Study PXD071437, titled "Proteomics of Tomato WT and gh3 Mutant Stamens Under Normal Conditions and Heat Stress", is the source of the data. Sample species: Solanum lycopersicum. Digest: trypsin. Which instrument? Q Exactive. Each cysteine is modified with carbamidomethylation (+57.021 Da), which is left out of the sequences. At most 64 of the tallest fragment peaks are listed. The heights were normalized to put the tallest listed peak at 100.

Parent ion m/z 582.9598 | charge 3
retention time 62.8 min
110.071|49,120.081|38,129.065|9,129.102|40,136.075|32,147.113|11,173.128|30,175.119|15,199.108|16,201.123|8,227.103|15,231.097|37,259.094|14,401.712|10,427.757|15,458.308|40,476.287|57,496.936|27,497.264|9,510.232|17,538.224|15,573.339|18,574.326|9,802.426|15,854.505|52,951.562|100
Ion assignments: y1 +R = 175.119 | y4 +GLL = 458.308 | y5 +D = 573.339 | y8 +PAI = 854.505 | y8^2 = 427.757 | y9 +P = 951.562 | y9^2 = 476.287 | b2 +EE = 259.094 | a2 = 231.097 | internal EP-CO = 199.108 | internal EP = 227.103 | internal PESSH = 538.224 | imm. H = 110.071
Assignment: EEPESSHPPAIDGLLR, 90%
Mods: none
Calculated mass: 1745.8584 Da
Precursor mass error: -0.5 ppm
Intensity explained: 63%
Bond coverage: 6 of 15
Protein: K Homology domain-containing protein (A0A3Q7EN49)
Precursor neutral mass: 1745.858 Da
Stretches of unproven order: P3-H7, P9-I11, G13-L15